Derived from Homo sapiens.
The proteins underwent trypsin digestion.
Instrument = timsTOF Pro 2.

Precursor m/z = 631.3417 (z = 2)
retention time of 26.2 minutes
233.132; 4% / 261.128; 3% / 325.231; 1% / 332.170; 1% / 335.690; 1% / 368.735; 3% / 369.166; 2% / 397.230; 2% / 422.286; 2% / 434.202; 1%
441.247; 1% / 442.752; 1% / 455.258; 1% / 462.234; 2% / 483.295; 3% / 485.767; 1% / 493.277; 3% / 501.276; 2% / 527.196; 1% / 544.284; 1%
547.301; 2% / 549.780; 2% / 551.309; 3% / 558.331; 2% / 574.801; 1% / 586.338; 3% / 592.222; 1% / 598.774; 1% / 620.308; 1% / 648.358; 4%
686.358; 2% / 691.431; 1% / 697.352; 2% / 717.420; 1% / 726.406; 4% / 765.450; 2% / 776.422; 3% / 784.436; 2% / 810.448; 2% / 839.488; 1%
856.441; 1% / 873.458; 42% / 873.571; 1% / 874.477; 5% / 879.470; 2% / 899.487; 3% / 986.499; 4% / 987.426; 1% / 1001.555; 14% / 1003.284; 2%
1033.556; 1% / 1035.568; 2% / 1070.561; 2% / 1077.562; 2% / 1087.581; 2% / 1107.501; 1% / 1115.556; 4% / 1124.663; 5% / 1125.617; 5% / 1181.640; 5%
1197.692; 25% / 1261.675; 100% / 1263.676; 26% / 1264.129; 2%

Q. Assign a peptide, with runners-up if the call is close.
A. {"M(+15.99)IKPQTLASEK": "99%"}

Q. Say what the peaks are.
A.
233.132 a2
261.128 b2
441.247 b8-H2O²⁺
455.258 KPQT internal
501.276 y9²⁺
547.301 y5
549.780 b10-NH3²⁺
648.358 y6
697.352 b6-H2O
776.422 y7
810.448 b7-H2O
856.441 y8-NH3
873.458 y8
899.487 b8
1001.555 y9
1115.556 b10
1261.675 precursor

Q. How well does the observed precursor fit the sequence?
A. Expected m/z 631.3447; deviation -4.7 ppm.

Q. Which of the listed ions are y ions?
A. y5, y6, y7, y8 and y9.

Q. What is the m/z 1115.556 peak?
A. m/z 1115.556 is b10: the first 10 residues (MIKPQTLASE), charge 1+.